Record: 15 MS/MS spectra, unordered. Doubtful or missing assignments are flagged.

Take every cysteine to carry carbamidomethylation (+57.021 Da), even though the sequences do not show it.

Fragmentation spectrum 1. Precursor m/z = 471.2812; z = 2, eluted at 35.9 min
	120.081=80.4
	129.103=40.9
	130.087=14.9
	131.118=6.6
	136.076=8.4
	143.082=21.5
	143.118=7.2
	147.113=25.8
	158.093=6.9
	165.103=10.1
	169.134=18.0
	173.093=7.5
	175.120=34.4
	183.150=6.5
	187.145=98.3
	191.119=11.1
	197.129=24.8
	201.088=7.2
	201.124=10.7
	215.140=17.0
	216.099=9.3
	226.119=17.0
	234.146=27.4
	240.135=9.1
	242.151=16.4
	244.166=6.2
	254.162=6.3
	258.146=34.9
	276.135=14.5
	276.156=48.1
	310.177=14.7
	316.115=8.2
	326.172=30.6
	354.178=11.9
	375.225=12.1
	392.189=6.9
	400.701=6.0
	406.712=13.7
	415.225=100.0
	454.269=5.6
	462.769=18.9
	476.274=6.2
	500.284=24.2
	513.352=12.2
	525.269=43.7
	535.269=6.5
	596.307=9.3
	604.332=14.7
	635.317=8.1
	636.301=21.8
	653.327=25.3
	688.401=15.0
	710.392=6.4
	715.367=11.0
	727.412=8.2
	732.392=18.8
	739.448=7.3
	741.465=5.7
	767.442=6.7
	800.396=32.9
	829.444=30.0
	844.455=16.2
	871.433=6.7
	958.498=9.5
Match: KSQGVGPIR (confidence 55%)
Labelled peaks: {"158.093": "y1-NH3", "175.120": "y1", "375.225": "b8-H2O 2+", "462.769": "precursor-NH3 2+", "500.284": "b5", "739.448": "a8", "767.442": "b8"}

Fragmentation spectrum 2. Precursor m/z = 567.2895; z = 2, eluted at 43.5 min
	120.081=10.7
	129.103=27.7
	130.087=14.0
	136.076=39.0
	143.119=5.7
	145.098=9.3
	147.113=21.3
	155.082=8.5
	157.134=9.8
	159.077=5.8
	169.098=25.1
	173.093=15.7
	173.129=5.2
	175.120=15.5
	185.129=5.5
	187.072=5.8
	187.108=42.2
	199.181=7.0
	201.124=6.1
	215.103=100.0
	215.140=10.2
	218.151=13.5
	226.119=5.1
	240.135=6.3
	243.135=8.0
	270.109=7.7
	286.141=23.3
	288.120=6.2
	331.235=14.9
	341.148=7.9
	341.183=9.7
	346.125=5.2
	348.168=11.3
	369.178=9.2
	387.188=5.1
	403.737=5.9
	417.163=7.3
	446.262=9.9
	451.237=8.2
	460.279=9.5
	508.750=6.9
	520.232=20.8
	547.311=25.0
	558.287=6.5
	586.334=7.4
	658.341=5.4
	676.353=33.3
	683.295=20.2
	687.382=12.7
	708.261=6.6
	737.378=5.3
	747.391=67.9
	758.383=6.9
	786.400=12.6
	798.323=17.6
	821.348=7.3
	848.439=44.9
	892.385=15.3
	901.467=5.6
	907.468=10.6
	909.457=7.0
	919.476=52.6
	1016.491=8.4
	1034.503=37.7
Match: VDATAETDLAK (confidence 99%)
Elemental formula: C47H80N12O20
Labelled peaks: {"129.103": "y1-H2O", "130.087": "y1-NH3", "145.098": "AT-CO internal", "147.113": "y1", "155.082": "AT-H2O internal", "157.134": "LA-CO internal", "159.077": "DA-CO internal", "173.093": "AT internal", "185.129": "LA internal", "187.072": "DA internal", "187.108": "a2", "201.124": "y2-NH3", "215.103": "b2", "218.151": "y2", "270.109": "DAT-H2O internal", "286.141": "b3", "288.120": "DAT internal", "331.235": "y3", "346.125": "ETD internal", "369.178": "b4-H2O", "387.188": "b4", "417.163": "AETD internal", "446.262": "y4", "451.237": "y9-H2O 2+", "508.750": "y10-H2O 2+", "547.311": "y5", "558.287": "precursor-H2O 2+", "658.341": "y6-H2O", "676.353": "y6", "747.391": "y7", "848.439": "y8", "901.467": "y9-H2O", "919.476": "y9", "1016.491": "y10-H2O", "1034.503": "y10"}

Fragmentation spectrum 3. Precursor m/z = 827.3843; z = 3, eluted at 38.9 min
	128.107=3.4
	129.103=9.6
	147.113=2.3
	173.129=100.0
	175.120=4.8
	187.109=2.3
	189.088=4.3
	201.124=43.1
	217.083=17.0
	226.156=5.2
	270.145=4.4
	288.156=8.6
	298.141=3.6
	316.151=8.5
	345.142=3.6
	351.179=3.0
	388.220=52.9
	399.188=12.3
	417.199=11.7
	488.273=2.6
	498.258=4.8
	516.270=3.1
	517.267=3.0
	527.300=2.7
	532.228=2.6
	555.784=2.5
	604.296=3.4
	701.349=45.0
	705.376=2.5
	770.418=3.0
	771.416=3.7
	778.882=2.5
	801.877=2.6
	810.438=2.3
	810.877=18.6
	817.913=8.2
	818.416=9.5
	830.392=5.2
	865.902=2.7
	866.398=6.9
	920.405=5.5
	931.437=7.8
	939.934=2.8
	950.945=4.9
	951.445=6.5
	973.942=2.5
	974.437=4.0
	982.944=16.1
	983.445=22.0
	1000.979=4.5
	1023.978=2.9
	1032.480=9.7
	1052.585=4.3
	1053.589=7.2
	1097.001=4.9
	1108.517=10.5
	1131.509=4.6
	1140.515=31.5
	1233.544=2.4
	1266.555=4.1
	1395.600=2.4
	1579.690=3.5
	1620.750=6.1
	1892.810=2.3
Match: TVSEVSEQPKETSM[Oxidation]TEPSEPGSK (confidence 99%)
Elemental formula: C101H166N26O44S
Labelled peaks: {"129.103": "y1-H2O", "147.113": "y1", "173.129": "a2", "187.109": "VS internal", "189.088": "TS internal", "201.124": "b2", "217.083": "SE internal", "226.156": "PK internal", "270.145": "b3-H2O", "288.156": "b3", "298.141": "VSE-H2O internal", "316.151": "VSE internal", "345.142": "SEQ internal", "351.179": "y7 2+", "388.220": "y4", "399.188": "b4-H2O", "417.199": "b4", "488.273": "a5", "498.258": "b5-H2O", "516.270": "b5", "517.267": "y5", "604.296": "y6", "701.349": "y7", "778.882": "y15-CH4SO 2+", "801.877": "y15-H2O 2+", "810.877": "y15 2+", "830.392": "y8", "865.902": "y16-H2O 2+", "866.398": "y16-NH3 2+", "931.437": "y9", "950.945": "y18-CH4SO 2+", "951.445": "y18-CH4SO 2+ M+1", "973.942": "b18-NH3 2+", "974.437": "y18-NH3 2+", "982.944": "y18 2+", "983.445": "y18 2+ M+1", "1032.480": "y19 2+", "1097.001": "y20 2+", "1108.517": "y21-CH4SO 2+", "1131.509": "y21-H2O 2+", "1140.515": "y21 2+", "1266.555": "y12", "1395.600": "y13", "1620.750": "y15"}

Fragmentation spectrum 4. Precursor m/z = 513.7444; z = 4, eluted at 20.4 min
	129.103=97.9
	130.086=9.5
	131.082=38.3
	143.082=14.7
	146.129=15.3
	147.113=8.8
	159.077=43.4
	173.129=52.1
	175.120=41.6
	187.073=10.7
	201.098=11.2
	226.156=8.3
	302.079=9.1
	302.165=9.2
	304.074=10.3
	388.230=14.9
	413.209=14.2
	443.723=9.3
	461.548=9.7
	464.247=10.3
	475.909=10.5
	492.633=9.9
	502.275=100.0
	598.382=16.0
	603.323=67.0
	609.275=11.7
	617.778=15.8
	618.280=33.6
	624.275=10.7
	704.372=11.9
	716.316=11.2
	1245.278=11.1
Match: KPGSHTHSASEDNTTNNVR (confidence 90%)
Elemental formula: C81H130N30O33
Labelled peaks: {"175.120": "y1", "226.156": "b2", "302.165": "y5 2+", "388.230": "y3", "502.275": "y4", "603.323": "y5", "617.778": "b12 2+", "704.372": "y6", "716.316": "b14-H2O 2+"}

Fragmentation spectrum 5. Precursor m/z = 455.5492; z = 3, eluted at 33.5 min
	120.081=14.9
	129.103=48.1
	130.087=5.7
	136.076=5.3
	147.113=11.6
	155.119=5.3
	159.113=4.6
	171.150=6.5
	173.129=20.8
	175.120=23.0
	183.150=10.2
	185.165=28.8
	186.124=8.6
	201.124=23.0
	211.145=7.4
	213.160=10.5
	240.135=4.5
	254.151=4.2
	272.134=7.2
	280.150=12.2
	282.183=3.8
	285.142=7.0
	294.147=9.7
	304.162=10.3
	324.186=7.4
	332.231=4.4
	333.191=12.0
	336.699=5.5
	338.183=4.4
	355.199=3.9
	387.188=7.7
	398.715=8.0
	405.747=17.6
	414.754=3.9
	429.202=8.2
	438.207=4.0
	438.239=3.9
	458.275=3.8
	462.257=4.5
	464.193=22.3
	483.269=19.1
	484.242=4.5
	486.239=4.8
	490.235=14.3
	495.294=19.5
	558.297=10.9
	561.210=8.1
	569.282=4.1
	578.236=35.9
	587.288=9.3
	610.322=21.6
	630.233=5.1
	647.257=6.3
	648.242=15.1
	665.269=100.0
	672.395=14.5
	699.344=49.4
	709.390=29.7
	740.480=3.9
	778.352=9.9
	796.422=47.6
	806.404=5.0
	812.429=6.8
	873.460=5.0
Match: MKETPLSNCER (confidence 99%)
Elemental formula: C54H93N17O20S2
Labelled peaks: {"175.120": "y1", "285.142": "b5-H2O 2+", "294.147": "b5 2+", "304.162": "y2", "429.202": "y7-H2O 2+", "438.207": "y7 2+", "464.193": "y3", "490.235": "b4", "561.210": "y4-NH3", "569.282": "b5-H2O", "578.236": "y4", "587.288": "b5", "647.257": "y5-H2O", "648.242": "y5-NH3", "665.269": "y5", "778.352": "y6"}

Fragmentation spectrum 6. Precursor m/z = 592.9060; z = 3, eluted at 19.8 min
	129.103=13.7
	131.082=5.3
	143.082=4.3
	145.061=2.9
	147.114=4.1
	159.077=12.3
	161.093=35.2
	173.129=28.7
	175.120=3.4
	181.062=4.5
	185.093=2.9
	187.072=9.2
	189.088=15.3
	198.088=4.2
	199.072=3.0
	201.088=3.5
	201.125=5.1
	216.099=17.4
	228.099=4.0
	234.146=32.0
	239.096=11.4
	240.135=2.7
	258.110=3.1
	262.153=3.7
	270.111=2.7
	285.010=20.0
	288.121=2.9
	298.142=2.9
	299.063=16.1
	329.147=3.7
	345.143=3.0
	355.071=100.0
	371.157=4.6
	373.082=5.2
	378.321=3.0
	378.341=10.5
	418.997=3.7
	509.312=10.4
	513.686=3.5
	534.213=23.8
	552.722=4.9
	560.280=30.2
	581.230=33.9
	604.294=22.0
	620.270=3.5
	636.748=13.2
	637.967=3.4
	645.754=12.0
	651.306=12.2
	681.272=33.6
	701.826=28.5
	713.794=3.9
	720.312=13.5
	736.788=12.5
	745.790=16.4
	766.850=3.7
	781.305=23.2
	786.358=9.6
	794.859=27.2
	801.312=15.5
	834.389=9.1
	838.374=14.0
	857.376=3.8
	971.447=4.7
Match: ASQEAEGCSHCPSNSR (confidence 99%)
Elemental formula: C66H105N25O29S2
Labelled peaks: {"131.082": "a2", "159.077": "b2", "175.120": "y1", "258.110": "AEG internal", "262.153": "y2", "270.111": "b3-NH3", "329.147": "QEA internal", "345.143": "SQE internal", "552.722": "y9 2+", "560.280": "y5", "581.230": "y10 2+", "636.748": "y11-H2O 2+", "645.754": "y11 2+", "681.272": "y12 2+", "720.312": "y6", "736.788": "y13-H2O 2+", "745.790": "y13 2+", "801.312": "y14-NH3 2+", "857.376": "y7"}

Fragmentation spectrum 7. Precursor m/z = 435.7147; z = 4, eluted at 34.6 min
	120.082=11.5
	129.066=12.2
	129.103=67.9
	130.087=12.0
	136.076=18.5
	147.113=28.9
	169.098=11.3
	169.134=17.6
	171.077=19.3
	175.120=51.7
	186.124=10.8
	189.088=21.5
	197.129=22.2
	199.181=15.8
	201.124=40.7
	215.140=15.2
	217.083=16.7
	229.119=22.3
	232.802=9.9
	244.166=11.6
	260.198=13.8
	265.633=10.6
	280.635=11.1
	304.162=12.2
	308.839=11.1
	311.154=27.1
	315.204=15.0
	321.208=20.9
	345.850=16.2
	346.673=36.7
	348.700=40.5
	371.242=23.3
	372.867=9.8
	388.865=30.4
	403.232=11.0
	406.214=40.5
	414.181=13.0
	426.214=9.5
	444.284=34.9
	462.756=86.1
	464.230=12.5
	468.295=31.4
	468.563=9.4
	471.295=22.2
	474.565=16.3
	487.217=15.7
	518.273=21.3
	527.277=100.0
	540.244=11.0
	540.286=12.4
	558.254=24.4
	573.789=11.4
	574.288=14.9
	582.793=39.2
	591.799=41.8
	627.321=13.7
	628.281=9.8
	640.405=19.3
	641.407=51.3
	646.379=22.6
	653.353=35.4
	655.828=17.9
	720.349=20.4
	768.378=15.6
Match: DGKEGAEEIDRHVER (confidence 99%)
Elemental formula: C70H114N24O28
Labelled peaks: {"175.120": "y1", "232.802": "y5 3+", "304.162": "y2", "308.839": "y7 3+", "348.700": "y5 2+", "403.232": "y3", "406.214": "y6 2+", "462.756": "y7 2+", "487.217": "b5", "518.273": "y8-H2O 2+", "527.277": "y8 2+", "540.244": "b6-H2O", "540.286": "y4", "558.254": "b6", "582.793": "y9-H2O 2+", "591.799": "y9 2+", "627.321": "y10 2+", "655.828": "y11 2+", "720.349": "y12 2+"}

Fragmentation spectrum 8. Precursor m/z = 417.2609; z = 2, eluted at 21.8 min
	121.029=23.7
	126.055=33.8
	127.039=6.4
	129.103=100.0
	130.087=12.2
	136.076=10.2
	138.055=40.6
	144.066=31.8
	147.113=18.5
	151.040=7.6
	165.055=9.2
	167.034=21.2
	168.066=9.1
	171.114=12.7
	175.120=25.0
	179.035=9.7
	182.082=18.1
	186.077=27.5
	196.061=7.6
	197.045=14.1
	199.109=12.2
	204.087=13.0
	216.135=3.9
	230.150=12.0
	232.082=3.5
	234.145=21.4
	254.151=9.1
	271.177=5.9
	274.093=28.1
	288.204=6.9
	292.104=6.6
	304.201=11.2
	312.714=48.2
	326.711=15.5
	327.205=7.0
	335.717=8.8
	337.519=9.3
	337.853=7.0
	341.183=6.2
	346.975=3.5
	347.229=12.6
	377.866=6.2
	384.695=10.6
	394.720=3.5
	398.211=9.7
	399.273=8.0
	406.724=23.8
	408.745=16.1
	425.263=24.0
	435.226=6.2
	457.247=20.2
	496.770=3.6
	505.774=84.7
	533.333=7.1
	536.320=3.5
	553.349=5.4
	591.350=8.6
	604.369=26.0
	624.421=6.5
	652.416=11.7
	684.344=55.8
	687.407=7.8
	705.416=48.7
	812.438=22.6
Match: KTASVLSK (confidence 99%)
Elemental formula: C36H68N10O12
Labelled peaks: {"129.103": "y1-H2O", "130.087": "y1-NH3", "147.113": "y1", "216.135": "y2-H2O", "230.150": "b2", "234.145": "y2", "347.229": "y3", "408.745": "precursor-NH3 2+", "533.333": "y5", "604.369": "y6", "687.407": "b7", "705.416": "y7"}

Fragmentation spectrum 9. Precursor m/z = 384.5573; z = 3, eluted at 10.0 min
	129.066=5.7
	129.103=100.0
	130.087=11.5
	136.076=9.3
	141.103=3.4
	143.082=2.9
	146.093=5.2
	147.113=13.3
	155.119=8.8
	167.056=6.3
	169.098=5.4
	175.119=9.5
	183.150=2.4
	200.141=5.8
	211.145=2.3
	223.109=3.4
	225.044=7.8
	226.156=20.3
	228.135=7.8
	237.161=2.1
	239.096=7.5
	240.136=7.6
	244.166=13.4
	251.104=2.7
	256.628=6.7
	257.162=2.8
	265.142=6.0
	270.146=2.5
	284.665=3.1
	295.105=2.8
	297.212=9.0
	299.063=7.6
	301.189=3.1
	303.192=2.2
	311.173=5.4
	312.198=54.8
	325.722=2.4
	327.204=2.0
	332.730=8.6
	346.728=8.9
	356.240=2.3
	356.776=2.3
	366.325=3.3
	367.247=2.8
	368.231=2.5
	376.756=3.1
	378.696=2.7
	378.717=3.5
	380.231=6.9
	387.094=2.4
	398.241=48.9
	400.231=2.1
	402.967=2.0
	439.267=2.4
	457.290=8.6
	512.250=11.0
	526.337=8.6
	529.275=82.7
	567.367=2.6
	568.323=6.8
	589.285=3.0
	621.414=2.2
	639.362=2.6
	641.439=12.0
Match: KREDPKPGPK (confidence 99%)
Elemental formula: C50H86N16O15
Labelled peaks: {"129.103": "y1-H2O", "130.087": "y1-NH3", "147.113": "y1", "226.156": "y2-H2O", "244.166": "y2", "256.628": "b4-NH3 2+", "265.142": "b4 2+", "301.189": "y3", "312.198": "y6 2+", "380.231": "y4-H2O", "398.241": "y4", "512.250": "b4-NH3", "526.337": "y5", "529.275": "b4"}

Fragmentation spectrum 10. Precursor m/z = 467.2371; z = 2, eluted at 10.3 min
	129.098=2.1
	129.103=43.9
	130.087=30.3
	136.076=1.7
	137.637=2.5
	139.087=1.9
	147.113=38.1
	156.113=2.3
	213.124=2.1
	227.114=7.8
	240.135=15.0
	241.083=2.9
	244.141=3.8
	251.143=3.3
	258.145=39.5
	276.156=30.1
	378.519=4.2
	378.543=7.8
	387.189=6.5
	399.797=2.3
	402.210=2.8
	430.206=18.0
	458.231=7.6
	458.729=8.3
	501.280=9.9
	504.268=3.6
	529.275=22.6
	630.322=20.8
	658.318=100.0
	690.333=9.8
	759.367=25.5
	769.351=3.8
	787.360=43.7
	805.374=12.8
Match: SRGEVEEK (confidence 99%)
Elemental formula: C37H64N12O16
Labelled peaks: {"129.103": "y1-H2O", "130.087": "y1-NH3", "147.113": "y1", "227.114": "b2-NH3", "244.141": "b2", "258.145": "y2-H2O", "276.156": "y2", "387.189": "y3-H2O", "402.210": "a4", "430.206": "b4", "458.231": "precursor-H2O 2+", "458.729": "precursor-NH3 2+", "501.280": "a5", "504.268": "y4", "529.275": "b5", "630.322": "a6", "658.318": "b6", "690.333": "y6", "759.367": "a7", "769.351": "b7-H2O", "787.360": "b7"}

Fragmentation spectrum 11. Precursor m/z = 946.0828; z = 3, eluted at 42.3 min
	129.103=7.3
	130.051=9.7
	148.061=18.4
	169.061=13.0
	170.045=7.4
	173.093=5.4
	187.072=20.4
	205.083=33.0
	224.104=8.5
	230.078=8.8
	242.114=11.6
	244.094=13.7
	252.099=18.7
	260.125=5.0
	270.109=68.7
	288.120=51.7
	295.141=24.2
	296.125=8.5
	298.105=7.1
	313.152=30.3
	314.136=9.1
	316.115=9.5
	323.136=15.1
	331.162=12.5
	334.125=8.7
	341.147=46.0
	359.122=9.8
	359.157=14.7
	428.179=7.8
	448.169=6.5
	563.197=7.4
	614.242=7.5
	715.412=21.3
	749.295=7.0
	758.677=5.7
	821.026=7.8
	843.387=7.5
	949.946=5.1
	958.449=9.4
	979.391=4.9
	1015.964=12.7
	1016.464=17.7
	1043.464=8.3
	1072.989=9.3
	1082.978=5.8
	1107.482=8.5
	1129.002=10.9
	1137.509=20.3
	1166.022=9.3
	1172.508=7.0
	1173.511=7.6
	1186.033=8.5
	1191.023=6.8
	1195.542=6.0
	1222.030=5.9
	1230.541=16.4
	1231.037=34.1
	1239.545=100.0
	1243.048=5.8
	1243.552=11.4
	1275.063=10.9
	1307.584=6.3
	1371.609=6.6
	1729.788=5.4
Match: EGTAPSENGETKAEEAQKTESVDNEGE (confidence 99%)
Elemental formula: C112H178N32O54
Labelled peaks: {"130.051": "y1-H2O", "148.061": "y1", "169.061": "b2-H2O", "173.093": "TA internal", "187.072": "b2", "205.083": "y2", "230.078": "DN internal", "244.094": "EN internal", "260.125": "a3", "270.109": "b3-H2O", "288.120": "b3", "296.125": "PSE-H2O internal", "314.136": "PSE internal", "316.115": "y3-H2O", "331.162": "a4", "334.125": "y3", "341.147": "b4-H2O", "359.122": "DNE internal", "359.157": "b4", "428.179": "PSEN internal", "448.169": "y4", "563.197": "y5", "614.242": "PSENGE internal", "749.295": "y7", "979.391": "y9", "1082.978": "y20 2+", "1107.482": "y10", "1129.002": "b22-NH3 2+", "1186.033": "b23-H2O 2+", "1191.023": "y22 2+", "1230.541": "y23-H2O 2+", "1231.037": "y23-NH3 2+", "1239.545": "y23 2+", "1243.048": "b24-H2O 2+", "1243.552": "b24-NH3 2+", "1275.063": "y24 2+", "1307.584": "b25-H2O 2+"}

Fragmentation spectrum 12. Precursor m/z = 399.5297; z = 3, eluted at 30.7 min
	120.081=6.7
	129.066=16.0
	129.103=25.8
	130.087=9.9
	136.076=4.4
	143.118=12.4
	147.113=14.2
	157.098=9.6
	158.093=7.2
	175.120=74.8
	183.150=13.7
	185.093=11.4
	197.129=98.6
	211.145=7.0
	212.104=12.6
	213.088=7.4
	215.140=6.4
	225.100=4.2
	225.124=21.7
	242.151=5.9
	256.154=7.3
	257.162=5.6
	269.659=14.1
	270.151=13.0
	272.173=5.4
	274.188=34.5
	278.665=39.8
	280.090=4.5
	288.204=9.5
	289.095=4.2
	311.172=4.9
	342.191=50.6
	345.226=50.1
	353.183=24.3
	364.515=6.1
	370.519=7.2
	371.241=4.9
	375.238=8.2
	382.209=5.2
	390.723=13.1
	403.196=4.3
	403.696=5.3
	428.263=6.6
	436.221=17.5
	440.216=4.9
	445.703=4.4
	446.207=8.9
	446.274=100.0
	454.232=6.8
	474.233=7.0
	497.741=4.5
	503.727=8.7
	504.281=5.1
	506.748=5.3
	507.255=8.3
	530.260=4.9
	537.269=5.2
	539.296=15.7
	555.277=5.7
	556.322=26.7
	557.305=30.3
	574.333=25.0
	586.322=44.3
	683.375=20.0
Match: SPFEHSVEHK (confidence 85%)
Elemental formula: C53H77N15O17
Labelled peaks: {"120.081": "imm(F)", "129.103": "y1-H2O", "130.087": "y1-NH3", "147.113": "y1", "157.098": "a2", "185.093": "b2", "370.519": "y9 3+", "497.741": "y8-H2O 2+", "506.748": "y8 2+", "555.277": "y9 2+"}

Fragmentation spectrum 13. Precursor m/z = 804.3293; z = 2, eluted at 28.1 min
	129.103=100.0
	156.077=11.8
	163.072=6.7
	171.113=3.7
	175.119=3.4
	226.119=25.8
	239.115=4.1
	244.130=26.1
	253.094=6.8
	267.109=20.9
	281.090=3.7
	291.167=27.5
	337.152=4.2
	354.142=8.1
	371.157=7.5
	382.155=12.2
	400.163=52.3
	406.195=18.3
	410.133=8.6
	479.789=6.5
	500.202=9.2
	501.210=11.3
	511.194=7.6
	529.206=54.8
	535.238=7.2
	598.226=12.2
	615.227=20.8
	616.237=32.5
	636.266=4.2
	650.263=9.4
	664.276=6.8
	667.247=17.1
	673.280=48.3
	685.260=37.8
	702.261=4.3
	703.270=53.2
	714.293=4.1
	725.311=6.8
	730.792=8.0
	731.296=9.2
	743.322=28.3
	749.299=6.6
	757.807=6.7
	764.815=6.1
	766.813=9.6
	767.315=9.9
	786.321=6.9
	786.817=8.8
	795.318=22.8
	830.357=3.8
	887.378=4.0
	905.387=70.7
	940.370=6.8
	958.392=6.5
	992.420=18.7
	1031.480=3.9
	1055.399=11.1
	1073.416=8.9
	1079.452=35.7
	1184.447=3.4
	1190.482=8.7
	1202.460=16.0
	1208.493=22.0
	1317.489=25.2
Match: FDHESSPGTDEDKSG (confidence 99%)
Elemental formula: C65H94N18O30
Labelled peaks: {"163.072": "y2", "239.115": "HE-CO internal", "244.130": "DK internal", "253.094": "DH internal", "267.109": "HE internal", "291.167": "y3", "354.142": "HES internal", "371.157": "PGTD internal", "382.155": "b3-H2O", "400.163": "b3", "406.195": "y4", "500.202": "PGTDE internal", "501.210": "a4", "511.194": "b4-H2O", "529.206": "b4", "535.238": "y5", "598.226": "b5-H2O", "615.227": "PGTDED internal", "616.237": "b5", "650.263": "y6", "664.276": "y13-H2O 2+", "673.280": "y13 2+", "685.260": "b6-H2O", "703.270": "b6", "714.293": "b13-H2O 2+", "730.792": "y14 2+", "731.296": "y14 2+ M+1", "757.807": "b14-H2O 2+", "766.813": "b14 2+", "767.315": "b14 2+ M+1", "795.318": "precursor-H2O 2+", "887.378": "y9-H2O", "905.387": "y9", "958.392": "b9", "992.420": "y10", "1073.416": "b10", "1079.452": "y11", "1184.447": "b11-H2O", "1190.482": "y12-H2O", "1202.460": "b11", "1208.493": "y12", "1317.489": "b12"}

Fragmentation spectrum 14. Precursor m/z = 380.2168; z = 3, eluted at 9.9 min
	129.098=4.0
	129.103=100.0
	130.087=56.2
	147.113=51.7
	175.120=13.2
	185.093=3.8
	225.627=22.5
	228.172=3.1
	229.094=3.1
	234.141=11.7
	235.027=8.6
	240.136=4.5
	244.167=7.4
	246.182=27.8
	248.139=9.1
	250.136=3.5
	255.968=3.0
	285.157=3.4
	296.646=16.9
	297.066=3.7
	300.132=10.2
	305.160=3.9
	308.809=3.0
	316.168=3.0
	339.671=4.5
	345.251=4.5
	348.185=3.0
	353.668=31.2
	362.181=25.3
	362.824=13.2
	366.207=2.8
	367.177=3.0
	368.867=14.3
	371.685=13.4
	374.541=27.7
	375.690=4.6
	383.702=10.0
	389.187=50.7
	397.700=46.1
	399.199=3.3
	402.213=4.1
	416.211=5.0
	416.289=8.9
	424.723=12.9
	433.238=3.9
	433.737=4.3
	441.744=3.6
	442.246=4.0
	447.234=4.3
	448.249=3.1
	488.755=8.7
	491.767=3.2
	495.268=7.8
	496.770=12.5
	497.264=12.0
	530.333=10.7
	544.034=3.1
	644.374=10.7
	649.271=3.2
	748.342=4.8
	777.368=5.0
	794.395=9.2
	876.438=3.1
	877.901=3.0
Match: KQTHNNAVVK (confidence 99%)
Elemental formula: C48H83N17O15
Labelled peaks: {"129.103": "y1-H2O", "130.087": "y1-NH3", "147.113": "y1", "228.172": "y2-H2O", "229.094": "NN internal", "240.136": "b2-NH3", "246.182": "y2", "248.139": "b4 2+", "285.157": "NAV internal", "296.646": "b5-NH3 2+", "300.132": "NNA internal", "305.160": "b5 2+", "345.251": "y3", "353.668": "b6-NH3 2+", "362.181": "b6 2+", "367.177": "QTH internal", "374.541": "precursor-NH3 3+", "389.187": "b7-NH3 2+", "397.700": "b7 2+", "399.199": "NNAV internal", "416.289": "y4", "441.744": "y8 2+", "442.246": "y8 2+ M+1", "447.234": "b8 2+", "495.268": "b4", "496.770": "b9 2+", "497.264": "y9-NH3 2+", "530.333": "y5", "644.374": "y6", "777.368": "b7-NH3", "794.395": "b7", "876.438": "b8-NH3"}

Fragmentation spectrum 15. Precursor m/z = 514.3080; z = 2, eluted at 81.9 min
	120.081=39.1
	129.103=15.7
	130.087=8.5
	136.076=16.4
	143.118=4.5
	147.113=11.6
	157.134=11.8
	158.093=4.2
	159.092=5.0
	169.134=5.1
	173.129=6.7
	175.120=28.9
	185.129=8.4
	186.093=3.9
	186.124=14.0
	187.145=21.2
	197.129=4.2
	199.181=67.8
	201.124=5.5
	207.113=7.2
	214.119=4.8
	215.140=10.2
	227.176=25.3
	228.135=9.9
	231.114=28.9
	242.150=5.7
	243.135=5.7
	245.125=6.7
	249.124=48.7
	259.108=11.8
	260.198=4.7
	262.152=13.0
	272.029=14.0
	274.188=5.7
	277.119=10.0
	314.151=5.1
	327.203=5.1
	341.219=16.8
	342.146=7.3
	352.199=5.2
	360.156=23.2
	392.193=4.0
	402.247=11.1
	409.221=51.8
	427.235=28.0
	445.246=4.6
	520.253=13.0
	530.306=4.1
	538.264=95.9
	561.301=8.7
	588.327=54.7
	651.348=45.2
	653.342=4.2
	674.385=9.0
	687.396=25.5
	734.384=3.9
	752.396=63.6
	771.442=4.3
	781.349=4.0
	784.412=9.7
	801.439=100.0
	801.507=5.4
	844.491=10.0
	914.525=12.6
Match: LLNVWQVR (confidence 99%)
Elemental formula: C48H78N14O11
Labelled peaks: {"158.093": "y1-NH3", "159.092": "imm(W)", "175.120": "y1", "199.181": "a2", "227.176": "b2", "274.188": "y2", "327.203": "LNV internal", "341.219": "b3", "402.247": "y3", "588.327": "y4", "687.396": "y5", "784.412": "y6-NH3", "801.439": "y6", "914.525": "y7"}

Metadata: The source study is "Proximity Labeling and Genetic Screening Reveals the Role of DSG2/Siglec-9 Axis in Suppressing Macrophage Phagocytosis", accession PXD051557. Species sampled: Homo sapiens. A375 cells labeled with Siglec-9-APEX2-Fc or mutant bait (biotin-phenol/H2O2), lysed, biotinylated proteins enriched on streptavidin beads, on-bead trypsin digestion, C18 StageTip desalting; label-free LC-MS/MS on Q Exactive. Experimental condition: strain: A375 melanoma cell line; material: cells; extract: streptavidin enrichment of biotinylated proteins. The proteins underwent trypsin digestion. Instrument and fragmentation method: Q Exactive, HCD.